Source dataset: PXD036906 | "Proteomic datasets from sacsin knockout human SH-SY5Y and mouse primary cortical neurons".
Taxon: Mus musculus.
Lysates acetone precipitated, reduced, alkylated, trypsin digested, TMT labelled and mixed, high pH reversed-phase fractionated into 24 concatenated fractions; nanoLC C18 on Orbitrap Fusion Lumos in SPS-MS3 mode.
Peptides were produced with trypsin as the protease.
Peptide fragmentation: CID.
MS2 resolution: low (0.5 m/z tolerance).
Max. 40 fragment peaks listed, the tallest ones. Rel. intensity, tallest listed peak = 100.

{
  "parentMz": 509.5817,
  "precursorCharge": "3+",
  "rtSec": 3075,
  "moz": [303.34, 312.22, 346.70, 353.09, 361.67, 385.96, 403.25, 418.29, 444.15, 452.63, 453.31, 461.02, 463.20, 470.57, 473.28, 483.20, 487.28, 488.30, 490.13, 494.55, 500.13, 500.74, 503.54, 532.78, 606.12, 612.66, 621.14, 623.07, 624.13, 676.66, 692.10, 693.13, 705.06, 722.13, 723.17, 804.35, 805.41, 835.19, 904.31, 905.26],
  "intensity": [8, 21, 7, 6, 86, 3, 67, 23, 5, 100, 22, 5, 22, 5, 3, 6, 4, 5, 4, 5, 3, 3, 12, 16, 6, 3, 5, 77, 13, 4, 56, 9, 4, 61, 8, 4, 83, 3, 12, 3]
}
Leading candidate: (+229.16)-FDEAIVC(+57.02)C(+57.02)QR
Match probability: 0.99
Modified residues: a TMT 6/10/11-plex tag on the N-terminus, carbamidomethylation on C7 and carbamidomethylation on C8
Mass error: +0.8 ppm
Explained intensity: 87%
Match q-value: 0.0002
Observed mass: 1525.723 Da
Annotated peaks:
y4(2+)	312.22
y5(2+)	361.67
b5(2+)	403.25
y6(2+)	418.29
b6(2+)	452.63
y3	463.20
parent-H2O(3+)	503.54
b7(2+)	532.78
y4-NH3	606.12
b8(2+)	612.66
b3	621.14
y4	623.07
y4 M+1	624.13
b9(2+)	676.66
b4	692.10
b4 M+1	693.13
y5	722.13
y5 M+1	723.17
b5	805.41
y6	835.19
b6	904.31
b6 M+1	905.26